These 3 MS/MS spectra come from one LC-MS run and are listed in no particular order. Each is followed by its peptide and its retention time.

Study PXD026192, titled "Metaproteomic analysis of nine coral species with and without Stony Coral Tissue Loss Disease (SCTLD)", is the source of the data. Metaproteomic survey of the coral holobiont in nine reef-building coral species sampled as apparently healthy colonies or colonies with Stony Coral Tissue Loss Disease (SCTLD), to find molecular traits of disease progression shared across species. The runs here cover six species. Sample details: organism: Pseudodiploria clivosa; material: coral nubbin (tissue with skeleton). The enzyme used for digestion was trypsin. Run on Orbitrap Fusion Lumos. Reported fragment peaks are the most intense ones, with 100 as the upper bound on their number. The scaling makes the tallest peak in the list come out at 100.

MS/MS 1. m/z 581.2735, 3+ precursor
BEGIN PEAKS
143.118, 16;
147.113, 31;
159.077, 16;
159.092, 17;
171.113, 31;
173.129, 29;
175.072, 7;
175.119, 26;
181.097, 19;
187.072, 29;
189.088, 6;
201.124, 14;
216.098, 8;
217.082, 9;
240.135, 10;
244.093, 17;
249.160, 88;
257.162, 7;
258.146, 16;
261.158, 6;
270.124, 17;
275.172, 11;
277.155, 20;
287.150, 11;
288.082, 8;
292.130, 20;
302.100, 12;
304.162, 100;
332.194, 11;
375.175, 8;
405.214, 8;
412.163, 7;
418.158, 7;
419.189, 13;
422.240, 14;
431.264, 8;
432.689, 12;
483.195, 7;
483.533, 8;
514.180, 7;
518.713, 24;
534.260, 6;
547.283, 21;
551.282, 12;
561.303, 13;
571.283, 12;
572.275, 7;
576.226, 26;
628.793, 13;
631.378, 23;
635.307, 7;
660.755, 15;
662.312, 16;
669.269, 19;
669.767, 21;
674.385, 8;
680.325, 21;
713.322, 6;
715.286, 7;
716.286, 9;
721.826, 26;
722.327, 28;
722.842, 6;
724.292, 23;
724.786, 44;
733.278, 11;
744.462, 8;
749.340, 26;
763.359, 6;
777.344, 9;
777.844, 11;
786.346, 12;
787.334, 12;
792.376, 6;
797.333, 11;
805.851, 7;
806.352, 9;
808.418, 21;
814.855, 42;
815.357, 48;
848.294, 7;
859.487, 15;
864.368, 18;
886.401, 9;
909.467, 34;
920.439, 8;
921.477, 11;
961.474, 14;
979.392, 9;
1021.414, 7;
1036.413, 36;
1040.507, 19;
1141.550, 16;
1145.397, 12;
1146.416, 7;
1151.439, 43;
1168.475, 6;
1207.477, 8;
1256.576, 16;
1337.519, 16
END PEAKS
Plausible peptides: {"LGEGEN[+0.9840]TMTKEEFQK": "99%"}
Ion assignments: 815.357 y14^2 M+1; 814.855 y14^2; 909.467 y7; 171.113 b2; 147.113 y1; 722.327 y12^2 M+1; 721.826 y12^2; 680.325 y5; 808.418 y6; 1040.507 y8; 244.093 internal GEG; 1256.576 y10; 258.146 y2-NH3; 143.118 a2; 662.312 y5-H2O; 1141.550 y9; 422.240 y3; 628.793 y10^2; 551.282 y4; 786.346 y13^2; 571.283 y9^2; 302.100 internal GEN[+0.9840]; 777.844 y13-NH3^2; 275.172 y2; 806.352 y14-NH3^2; 777.344 y13-H2O^2; 405.214 y3-NH3; 257.162 y2-H2O; 805.851 y14-H2O^2; 534.260 y4-NH3
RT (min): 30.5

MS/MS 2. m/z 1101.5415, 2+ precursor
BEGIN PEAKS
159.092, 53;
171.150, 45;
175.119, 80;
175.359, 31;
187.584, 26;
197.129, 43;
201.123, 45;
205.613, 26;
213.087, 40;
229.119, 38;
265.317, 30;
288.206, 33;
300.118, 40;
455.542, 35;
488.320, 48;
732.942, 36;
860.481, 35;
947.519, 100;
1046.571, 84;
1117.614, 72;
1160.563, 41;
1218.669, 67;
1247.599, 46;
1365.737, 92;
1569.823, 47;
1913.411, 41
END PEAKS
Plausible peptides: {"DTTEADGFFTAVSSGLN[+0.9840]SILR": "95%"}
Ion assignments: 947.519 y9; 1365.737 y13; 1046.571 y10; 175.119 y1; 1117.614 y11; 1218.669 y12; 488.320 y4; 1569.823 y15; 201.123 internal SI; 300.118 b3-H2O; 229.119 internal LN[+0.9840]; 860.481 y8; 288.206 y2
RT (min): 73.7

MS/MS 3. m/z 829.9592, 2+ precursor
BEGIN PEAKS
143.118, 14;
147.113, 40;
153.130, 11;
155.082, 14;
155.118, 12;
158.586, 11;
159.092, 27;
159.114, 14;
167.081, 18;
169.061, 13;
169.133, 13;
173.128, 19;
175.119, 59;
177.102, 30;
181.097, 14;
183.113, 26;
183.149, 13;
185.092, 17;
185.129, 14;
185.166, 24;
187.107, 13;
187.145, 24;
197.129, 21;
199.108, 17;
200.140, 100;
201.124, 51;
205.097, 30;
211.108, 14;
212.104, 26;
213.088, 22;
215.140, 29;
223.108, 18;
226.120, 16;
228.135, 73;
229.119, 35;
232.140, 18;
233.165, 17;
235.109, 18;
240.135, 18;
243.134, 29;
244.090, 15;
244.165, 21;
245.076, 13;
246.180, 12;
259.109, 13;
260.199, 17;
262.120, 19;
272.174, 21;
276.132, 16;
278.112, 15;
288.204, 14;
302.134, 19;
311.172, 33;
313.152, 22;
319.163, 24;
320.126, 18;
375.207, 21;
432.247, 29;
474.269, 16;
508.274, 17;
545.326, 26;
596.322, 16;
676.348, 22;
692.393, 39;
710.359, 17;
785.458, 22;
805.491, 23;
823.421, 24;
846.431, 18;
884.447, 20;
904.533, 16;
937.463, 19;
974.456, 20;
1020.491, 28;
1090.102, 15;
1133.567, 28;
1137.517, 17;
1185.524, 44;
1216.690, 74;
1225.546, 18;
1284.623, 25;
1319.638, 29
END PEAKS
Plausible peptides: {"NLTNPNTVIFLIGN[+0.9840]K": "98%"}
Ion assignments: 200.140 a2; 1216.690 y11; 228.135 b2; 147.113 y1; 692.393 y6; 311.172 b3-H2O; 432.247 y4; 545.326 y5; 319.163 y3; 805.491 y7; 313.152 internal TNP; 302.134 y3-NH3; 904.533 y8; 211.108 b2-NH3
RT (min): 59.0